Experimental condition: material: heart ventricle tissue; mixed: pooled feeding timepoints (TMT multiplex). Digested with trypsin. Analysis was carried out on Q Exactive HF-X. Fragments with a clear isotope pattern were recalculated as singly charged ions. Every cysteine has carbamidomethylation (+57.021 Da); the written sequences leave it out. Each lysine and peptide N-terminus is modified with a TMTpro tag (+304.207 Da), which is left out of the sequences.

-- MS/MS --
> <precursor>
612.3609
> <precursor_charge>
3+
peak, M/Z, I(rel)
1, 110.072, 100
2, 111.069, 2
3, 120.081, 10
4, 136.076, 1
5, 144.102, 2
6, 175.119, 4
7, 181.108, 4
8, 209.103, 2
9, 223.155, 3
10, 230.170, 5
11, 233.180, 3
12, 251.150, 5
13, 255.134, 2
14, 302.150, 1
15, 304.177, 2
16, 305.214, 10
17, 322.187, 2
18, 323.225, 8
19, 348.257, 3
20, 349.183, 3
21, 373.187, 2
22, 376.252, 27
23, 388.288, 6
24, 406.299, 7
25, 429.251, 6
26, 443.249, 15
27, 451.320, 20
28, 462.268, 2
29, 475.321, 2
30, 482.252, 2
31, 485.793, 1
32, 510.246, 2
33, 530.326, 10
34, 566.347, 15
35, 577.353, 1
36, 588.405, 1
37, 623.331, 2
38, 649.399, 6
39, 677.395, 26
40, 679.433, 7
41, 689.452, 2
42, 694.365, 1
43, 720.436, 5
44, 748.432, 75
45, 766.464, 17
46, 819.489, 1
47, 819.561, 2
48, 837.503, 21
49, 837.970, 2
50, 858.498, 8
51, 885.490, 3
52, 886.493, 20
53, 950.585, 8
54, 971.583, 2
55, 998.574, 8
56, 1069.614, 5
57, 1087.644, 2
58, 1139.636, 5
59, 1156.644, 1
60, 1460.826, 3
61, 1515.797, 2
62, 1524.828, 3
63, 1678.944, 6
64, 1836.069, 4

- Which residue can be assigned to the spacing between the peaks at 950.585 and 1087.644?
  That is a gap of 137.059, so it matches histidine (H) (residue mass 137.059).

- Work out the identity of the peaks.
    451.32 y1 +K
  566.35 y2 +D
  679.43 y3 +L
  766.46 y4 +S
  837.50 y5 +A
  950.59 y6 +L
  1087.64 y7 +H
  376.25 b1 +A
  530.33 b3 +PG
  677.40 b4 +F
  748.43 b5 +A
  885.49 b6 +H
  443.25 b6(2+)
  998.57 b7 +L
  1069.61 b8 +A
  1156.64 b9 +S
  819.49 y5-18
  348.26 a1
  649.40 a4
  720.44 a5
  181.11 int(AH-28)
  209.10 int(AH)
  223.16 int(HL-28)
  251.15 int(HL)
  302.15 int(PGF)
  322.19 int(AHL)
  373.19 int(PGFA)
  510.25 int(PGFAH)
  623.33 int(PGFAHL)
  110.07 imm. H
  120.08 imm. F
  305.21 tag ion

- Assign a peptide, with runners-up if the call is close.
  APGFAHLASLDK, confident

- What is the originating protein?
  NADH dehydrogenase [ubiquinone] iron-sulfur protein 2, mitochondrial (NDUFS2, A0A9F2KV97), residues 421 to 432.

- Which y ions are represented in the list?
  y1, y2, y3, y4, y5, y6 and y7.

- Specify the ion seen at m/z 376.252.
  You are looking at b1 at m/z 376.252, which corresponds to the first residue (A), charge 1+.